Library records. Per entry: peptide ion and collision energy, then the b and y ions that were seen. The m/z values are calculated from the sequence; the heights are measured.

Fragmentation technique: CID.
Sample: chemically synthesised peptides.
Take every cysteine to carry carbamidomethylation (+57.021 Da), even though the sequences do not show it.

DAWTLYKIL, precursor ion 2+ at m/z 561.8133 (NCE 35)
peak 187.071 4 (b2)
peak 245.186 29 (y2)
peak 373.151 29 (b3)
peak 439.724 39 (b7++)
peak 468.781 29 (y7++)
peak 474.198 12 (b4)
peak 496.266 31 (b8++)
peak 536.344 47 (y4)
peak 587.282 18 (b5)
peak 649.428 18 (y5)
peak 750.476 82 (y6)
peak 878.441 52 (b7)
peak 936.555 6 (y7)
peak 991.525 100 (b8)

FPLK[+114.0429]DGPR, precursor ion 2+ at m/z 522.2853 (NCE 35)
peak 175.119 4 (y1)
peak 245.128 6 (b2)
peak 272.172 3 (y2)
peak 329.193 49 (y3)
peak 343.683 2 (y5++)
peak 358.213 5 (b3)
peak 400.225 11 (y6++)
peak 444.220 16 (y4)
peak 448.751 100 (y7++)
peak 600.350 9 (b4)
peak 686.358 23 (y5)
peak 715.377 30 (b5)
peak 772.399 2 (b6)
peak 799.442 24 (y6)
peak 896.495 8 (y7)

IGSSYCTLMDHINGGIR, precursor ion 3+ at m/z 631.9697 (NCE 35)
peak 258.145 3 (b3)
peak 345.177 2 (b4)
peak 383.720 7 (y7++)
peak 402.246 2 (y4)
peak 441.233 4 (y8++)
peak 506.753 11 (y9++)
peak 508.240 3 (b5)
peak 516.289 10 (y5)
peak 563.295 23 (y10++)
peak 613.819 38 (y11++)
peak 689.810 2 (b12++)
peak 693.834 49 (y12++)
peak 766.432 4 (y7)
peak 775.342 45 (b14++)
peak 818.882 34 (y14++)
peak 862.398 73 (y15++)
peak 881.459 10 (y8)
peak 882.403 17 (b8)
peak 890.909 100 (y16++)
peak 1013.443 1 (b9)

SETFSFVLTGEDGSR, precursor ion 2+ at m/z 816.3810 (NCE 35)
peak 262.151 1 (y2)
peak 318.130 4 (b3)
peak 319.172 11 (y3)
peak 417.701 2 (y8++)
peak 434.199 14 (y4)
peak 465.198 5 (b4)
peak 540.770 2 (y10++)
peak 552.230 4 (b5)
peak 563.242 16 (y5)
peak 620.263 100 (y6)
peak 699.298 26 (b6)
peak 708.344 18 (y13++)
peak 721.311 79 (y7)
peak 772.865 10 (y14++)
peak 798.367 56 (b7)
peak 834.395 84 (y8)
peak 911.451 18 (b8)
peak 933.464 43 (y9)
peak 1012.499 27 (b9)
peak 1069.520 5 (b10)
peak 1080.532 24 (y10)
peak 1167.564 24 (y11)
peak 1198.563 8 (b11)
peak 1313.590 5 (b12)
peak 1314.632 10 (y12)
peak 1370.611 3 (b13)
peak 1415.680 2 (y13)
peak 1457.643 8 (b14)

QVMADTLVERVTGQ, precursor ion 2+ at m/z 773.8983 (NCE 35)
peak 228.134 2 (b2)
peak 305.146 22 (y3)
peak 359.175 12 (b3)
peak 404.214 13 (y4)
peak 430.212 5 (b4)
peak 545.239 14 (b5)
peak 559.296 2 (y10++)
peak 560.315 41 (y5)
peak 572.295 16 (b10++)
peak 621.829 39 (b11++)
peak 646.286 9 (b6)
peak 660.335 12 (y12++)
peak 672.353 100 (b12++)
peak 689.358 73 (y6)
peak 700.864 53 (b13++)
peak 709.869 18 (y13++)
peak 759.371 24 (b7)
peak 788.426 73 (y7)
peak 858.439 25 (b8)
peak 901.510 29 (y8)
peak 987.482 18 (b9)
peak 1002.558 35 (y9)
peak 1117.585 28 (y10)
peak 1143.583 24 (b10)
peak 1188.622 24 (y11)
peak 1242.651 60 (b11)
peak 1319.662 36 (y12)
peak 1343.699 32 (b12)
peak 1400.720 19 (b13)

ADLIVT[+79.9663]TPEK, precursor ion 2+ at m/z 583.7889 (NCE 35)
peak 187.071 2 (b2)
peak 300.155 36 (b3)
peak 373.208 14 (y3)
peak 413.239 40 (b4)
peak 434.215 2 (y7++)
peak 474.256 12 (y4)
peak 490.757 41 (y8++)
peak 512.308 26 (b5)
peak 548.270 3 (y9++)
peak 655.270 41 (y5)
peak 693.322 1 (b6)
peak 754.338 100 (y6)
peak 794.370 4 (b7)
peak 867.422 27 (y7)
peak 980.506 6 (y8)
peak 1020.465 4 (b9)

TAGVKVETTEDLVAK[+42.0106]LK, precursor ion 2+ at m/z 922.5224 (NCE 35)
peak 260.197 1 (y2)
peak 329.182 18 (b4)
peak 393.721 2 (b8++)
peak 430.302 18 (y3)
peak 457.277 12 (b5)
peak 501.340 33 (y4)
peak 529.808 2 (y9++)
peak 556.345 39 (b6)
peak 566.280 4 (b11++)
peak 580.332 2 (y10++)
peak 600.408 14 (y5)
peak 622.822 4 (b12++)
peak 644.853 2 (y11++)
peak 672.356 5 (b13++)
peak 685.388 31 (b7)
peak 694.388 18 (y12++)
peak 707.875 4 (b14++)
peak 713.492 46 (y6)
peak 758.435 89 (y13++)
peak 786.436 21 (b8)
peak 792.928 6 (b15++)
peak 807.969 14 (y14++)
peak 828.519 28 (y7)
peak 836.480 47 (y15++)
peak 849.470 6 (b16++)
peak 871.999 9 (y16++)
peak 887.483 25 (b9)
peak 957.562 25 (y8)
peak 1016.526 18 (b10)
peak 1058.609 37 (y9)
peak 1131.553 29 (b11)
peak 1159.657 53 (y10)
peak 1244.637 17 (b12)
peak 1288.699 100 (y11)
peak 1343.705 22 (b13)
peak 1387.768 88 (y12)
peak 1414.742 19 (b14)
peak 1515.863 21 (y13)
peak 1584.848 11 (b15)
peak 1671.953 1 (y15)
peak 1697.932 9 (b16)

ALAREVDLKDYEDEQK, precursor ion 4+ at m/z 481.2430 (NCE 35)
peak 185.128 3 (b2)
peak 463.691 1 (y7++)
peak 468.577 2 (b12+++)
peak 519.241 2 (y4)
peak 556.309 2 (b10++)
peak 579.948 100 (y14+++)
peak 584.280 5 (y9++)
peak 617.643 9 (y15+++)
peak 641.794 4 (y10++)

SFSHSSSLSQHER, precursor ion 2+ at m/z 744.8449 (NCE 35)
peak 304.162 9 (y2)
peak 322.140 2 (b3)
peak 441.220 25 (y3)
peak 459.199 14 (b4)
peak 515.749 3 (y9++)
peak 546.231 19 (b5)
peak 569.279 16 (y4)
peak 584.279 57 (y10++)
peak 627.795 74 (y11++)
peak 633.263 10 (b6)
peak 656.311 48 (y5)
peak 657.789 11 (b12++)
peak 701.329 12 (y12++)
peak 720.295 12 (b7)
peak 769.395 24 (y6)
peak 833.379 11 (b8)
peak 856.427 38 (y7)
peak 920.411 6 (b9)
peak 943.459 72 (y8)
peak 1030.491 100 (y9)
peak 1048.469 9 (b10)
peak 1167.550 10 (y10)
peak 1185.528 7 (b11)
peak 1254.582 5 (y11)
peak 1314.571 18 (b12)

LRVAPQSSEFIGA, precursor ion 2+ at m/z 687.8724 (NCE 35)
peak 260.160 4 (y3)
peak 270.192 4 (b2)
peak 369.261 2 (b3)
peak 407.229 4 (y4)
peak 440.298 25 (b4)
peak 484.762 6 (b9++)
peak 536.271 4 (y5)
peak 537.351 1 (b5)
peak 558.296 70 (b10++)
peak 614.838 100 (b11++)
peak 623.304 7 (y6)
peak 643.349 58 (b12++)
peak 665.409 21 (b6)
peak 710.336 2 (y7)
peak 752.441 4 (b7)
peak 839.473 2 (b8)
peak 935.447 19 (y9)
peak 968.516 12 (b9)
peak 1105.552 4 (y11)
peak 1115.584 24 (b10)
peak 1228.668 2 (b11)